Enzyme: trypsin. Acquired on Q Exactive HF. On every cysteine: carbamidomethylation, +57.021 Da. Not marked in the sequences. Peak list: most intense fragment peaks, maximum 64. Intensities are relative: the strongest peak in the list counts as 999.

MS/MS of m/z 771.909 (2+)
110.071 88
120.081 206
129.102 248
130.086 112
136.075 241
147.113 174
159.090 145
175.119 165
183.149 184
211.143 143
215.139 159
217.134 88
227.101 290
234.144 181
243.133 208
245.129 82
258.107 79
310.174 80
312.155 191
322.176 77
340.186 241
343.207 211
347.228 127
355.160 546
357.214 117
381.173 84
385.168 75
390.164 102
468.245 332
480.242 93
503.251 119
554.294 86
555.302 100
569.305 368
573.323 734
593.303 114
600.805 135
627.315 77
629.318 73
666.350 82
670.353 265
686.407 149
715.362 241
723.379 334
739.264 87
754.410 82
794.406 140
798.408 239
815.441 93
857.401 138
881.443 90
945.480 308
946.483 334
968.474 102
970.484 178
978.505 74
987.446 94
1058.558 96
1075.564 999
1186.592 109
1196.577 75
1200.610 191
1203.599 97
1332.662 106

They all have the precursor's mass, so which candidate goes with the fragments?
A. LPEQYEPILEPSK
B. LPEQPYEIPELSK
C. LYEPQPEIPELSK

Choice B, LPEQPYEIPELSK.

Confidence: near certain
Peaks accounted for: 147.113 = y1 +K, 234.144 = y2 +S, 347.228 = y3 +L, 573.323 = y5 +PE, 686.407 = y6 +I, 815.441 = y7 +E, 978.505 = y8 +Y, 1075.564 = y9 +P, 1332.662 = y11 +EQ, 715.362 = y12(2+) +P, 211.143 = b2 +LP, 340.186 = b3 +E, 468.245 = b4 +Q, 857.401 = b7 +PYE, 970.484 = b8 +I, 1196.577 = b10 +PE, 129.102 = y1-H2O, 130.086 = y1-NH3, 1186.592 = y10-NH3, 322.176 = b3-H2O, 183.149 = a2, 215.139 = int EI-CO, 227.101 = int PE, 243.133 = int EI, 258.107 = int EQ, 355.160 = int PEQ, 390.164 = int PYE, 503.251 = int PYEI, 136.075 = immonium Y